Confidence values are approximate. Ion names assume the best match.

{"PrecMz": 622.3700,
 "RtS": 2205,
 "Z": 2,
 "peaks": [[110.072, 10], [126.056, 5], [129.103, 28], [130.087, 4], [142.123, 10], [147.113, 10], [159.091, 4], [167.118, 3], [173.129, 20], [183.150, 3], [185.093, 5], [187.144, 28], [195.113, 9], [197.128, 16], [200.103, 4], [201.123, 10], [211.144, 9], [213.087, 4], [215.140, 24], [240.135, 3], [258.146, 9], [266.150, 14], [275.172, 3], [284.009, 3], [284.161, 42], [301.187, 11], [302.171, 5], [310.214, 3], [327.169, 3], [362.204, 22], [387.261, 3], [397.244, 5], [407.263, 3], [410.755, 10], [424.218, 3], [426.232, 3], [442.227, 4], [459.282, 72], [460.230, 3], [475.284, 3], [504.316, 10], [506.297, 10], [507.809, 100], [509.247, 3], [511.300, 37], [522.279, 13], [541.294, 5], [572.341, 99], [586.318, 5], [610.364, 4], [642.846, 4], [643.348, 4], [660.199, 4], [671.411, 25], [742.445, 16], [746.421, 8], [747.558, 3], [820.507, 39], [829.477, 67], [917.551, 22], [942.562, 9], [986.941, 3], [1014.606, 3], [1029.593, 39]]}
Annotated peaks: {"y1": 147.113, "y2": 275.172, "y3": 362.204, "y4": 475.284, "y5": 572.341, "y6": 671.411, "y7": 742.445, "y8": 829.477, "y9": 942.562, "y10": 1029.593, "b2": 215.140, "b3": 302.171, "y1-18": 129.103, "y1-17": 130.087, "y2-17": 258.146, "y10-18^2+": 506.297, "b2-18": 197.128, "b3-18": 284.161, "b4-18": 397.244, "a2": 187.144, "int SI-28": 173.129, "int PI-28": 183.150, "int SI": 201.123, "int PI": 211.144, "int VPI": 310.214, "int PISQ": 426.232}
Possible peptides:
1. ITSISAVPISQK, secure, 99%
Elemental formula: C55H98N14O18
Matched intensity: 53%
Protein: Probable arginine--tRNA ligase, mitochondrial (RARS2, Q5T160)
Protein's organism: Homo sapiens
Precursor neutral mass: 1242.725 Da
Residues the ladder does not order: I1-T2

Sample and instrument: organism=Homo sapiens. Fragmentation was done with HCD.